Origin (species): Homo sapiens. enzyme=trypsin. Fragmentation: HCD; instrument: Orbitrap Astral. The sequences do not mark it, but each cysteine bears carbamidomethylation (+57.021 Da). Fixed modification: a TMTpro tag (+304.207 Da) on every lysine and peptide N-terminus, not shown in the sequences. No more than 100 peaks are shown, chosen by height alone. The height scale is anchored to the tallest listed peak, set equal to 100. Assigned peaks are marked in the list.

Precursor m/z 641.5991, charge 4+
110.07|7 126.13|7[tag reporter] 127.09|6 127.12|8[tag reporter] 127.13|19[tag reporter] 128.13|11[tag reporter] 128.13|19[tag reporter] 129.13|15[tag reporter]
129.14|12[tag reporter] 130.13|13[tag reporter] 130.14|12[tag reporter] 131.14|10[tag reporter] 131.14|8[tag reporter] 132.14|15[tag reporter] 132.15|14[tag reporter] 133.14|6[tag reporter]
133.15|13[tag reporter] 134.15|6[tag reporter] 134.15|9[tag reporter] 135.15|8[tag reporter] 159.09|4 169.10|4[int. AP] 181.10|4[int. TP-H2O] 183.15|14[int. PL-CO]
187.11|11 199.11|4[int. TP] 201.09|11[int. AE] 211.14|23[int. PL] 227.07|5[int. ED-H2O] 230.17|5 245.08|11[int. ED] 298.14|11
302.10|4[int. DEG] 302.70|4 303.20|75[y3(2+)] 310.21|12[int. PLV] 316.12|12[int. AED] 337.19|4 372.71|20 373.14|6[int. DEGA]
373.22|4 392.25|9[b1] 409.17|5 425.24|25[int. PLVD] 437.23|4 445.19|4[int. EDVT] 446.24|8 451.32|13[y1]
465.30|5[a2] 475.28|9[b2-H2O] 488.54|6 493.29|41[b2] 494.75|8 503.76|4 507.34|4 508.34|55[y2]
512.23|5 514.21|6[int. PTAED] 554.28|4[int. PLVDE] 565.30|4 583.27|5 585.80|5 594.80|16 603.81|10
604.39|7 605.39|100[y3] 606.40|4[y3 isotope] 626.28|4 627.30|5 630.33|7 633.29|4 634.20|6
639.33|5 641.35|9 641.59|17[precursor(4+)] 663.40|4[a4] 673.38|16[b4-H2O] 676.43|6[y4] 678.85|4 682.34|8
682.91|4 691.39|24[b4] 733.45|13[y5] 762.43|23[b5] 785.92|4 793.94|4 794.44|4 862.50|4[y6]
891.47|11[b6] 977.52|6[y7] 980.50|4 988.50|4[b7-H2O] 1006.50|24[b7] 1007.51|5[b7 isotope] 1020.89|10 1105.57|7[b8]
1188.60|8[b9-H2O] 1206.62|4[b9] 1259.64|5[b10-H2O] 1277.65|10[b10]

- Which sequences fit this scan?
  STPTAEDVTAPLVDEGAPGK
Conf.: 0.99

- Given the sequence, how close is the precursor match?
  Since the calculated m/z is 641.5991, the error works out to 0.0 ppm.

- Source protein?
  Microtubule-associated protein tau (MAPT, P10636), residues 68 to 87.

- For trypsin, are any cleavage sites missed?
  Count: 0.

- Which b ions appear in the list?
  b1, b2, b4, b5, b6, b7, b8, b9 and b10.